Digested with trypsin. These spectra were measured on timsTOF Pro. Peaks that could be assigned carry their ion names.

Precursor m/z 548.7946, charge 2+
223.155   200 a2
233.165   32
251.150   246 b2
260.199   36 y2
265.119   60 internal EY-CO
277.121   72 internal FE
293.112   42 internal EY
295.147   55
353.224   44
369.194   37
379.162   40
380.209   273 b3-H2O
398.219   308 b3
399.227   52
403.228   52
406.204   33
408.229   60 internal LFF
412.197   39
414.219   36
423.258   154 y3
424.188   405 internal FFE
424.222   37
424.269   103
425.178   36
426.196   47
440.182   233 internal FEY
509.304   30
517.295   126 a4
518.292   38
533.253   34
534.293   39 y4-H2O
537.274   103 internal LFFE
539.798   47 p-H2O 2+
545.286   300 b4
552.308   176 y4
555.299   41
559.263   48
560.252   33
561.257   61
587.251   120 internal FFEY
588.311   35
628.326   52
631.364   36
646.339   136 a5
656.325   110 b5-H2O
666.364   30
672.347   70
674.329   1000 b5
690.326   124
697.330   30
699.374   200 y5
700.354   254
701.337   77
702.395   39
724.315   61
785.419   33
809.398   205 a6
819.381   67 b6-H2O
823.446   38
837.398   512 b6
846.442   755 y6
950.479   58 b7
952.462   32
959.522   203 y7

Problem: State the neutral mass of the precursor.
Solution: Neutral mass = 2 × (m/z − 1.00728) = 1095.575 Da.

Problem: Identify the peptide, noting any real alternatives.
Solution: HLFFEYLK
Assignment confidence: 0.99
Next best: none close

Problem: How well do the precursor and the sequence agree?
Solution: Theory gives m/z 548.7949; the error is then -0.6 ppm.

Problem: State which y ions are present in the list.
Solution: y2, y3, y4, y5, y6 and y7.

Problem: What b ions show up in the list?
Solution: b2, b3, b4, b5, b6 and b7.

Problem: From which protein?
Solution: EF-hand domain-containing protein (EDS130_LOCUS31417, A0A815GE43, Adineta ricciae), residues 164 to 171; number of other genes with the same peptide: 3.